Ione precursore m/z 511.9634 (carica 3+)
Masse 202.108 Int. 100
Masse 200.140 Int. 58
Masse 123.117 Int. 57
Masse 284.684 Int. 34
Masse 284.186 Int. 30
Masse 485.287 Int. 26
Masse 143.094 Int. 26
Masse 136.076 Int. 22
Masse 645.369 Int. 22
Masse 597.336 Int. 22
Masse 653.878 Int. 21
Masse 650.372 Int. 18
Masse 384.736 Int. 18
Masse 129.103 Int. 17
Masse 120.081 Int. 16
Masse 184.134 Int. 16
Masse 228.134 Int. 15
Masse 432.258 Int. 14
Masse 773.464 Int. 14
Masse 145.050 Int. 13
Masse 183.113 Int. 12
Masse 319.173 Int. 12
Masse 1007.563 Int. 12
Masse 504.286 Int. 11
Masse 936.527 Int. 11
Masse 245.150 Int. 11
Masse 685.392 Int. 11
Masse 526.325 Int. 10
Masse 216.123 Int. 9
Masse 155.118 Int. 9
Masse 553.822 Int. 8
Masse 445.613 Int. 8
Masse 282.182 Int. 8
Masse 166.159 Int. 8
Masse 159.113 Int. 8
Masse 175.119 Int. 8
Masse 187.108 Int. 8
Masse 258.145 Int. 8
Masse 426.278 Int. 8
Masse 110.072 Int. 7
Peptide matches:
1. NLLSVAYKNVIGSR [99%]
Mods: none; Formula: C68H116N20O20; Precursor error: +0.6 ppm; Intensity explained: 35%; Bond coverage: 10 of 13; Order not shown by the fragments: N1-L2, N9-V10, G12-S13
Annotation:
| m/z | ion |
|---|---|
| 175.119 | y1+ |
| 319.173 | y3+ |
| 432.258 | y4+ |
| 645.369 | y6+ |
| 773.464 | y7+ |
| 936.527 | y8+ |
| 1007.563 | y9+ |
| 504.286 | y9++ |
| 553.822 | y10++ |
| 597.336 | y11++ |
| 653.878 | y12++ |
| 228.134 | b2+ |
| 200.140 | a2+ |
| 258.145 | int(SVA) |
| 136.076 | imm Y |

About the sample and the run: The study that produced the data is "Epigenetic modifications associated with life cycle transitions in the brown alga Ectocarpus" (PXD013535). The sample is from Ectocarpus siliculosus. Sample details: strain: Ec32; material: histones from isolated nuclei; extract: acid-extracted histones, SDS-PAGE gel band, protease digest. Enzymatic digestion was performed using trypsin. MS instrument: Q Exactive HF-X | fragmentation: HCD.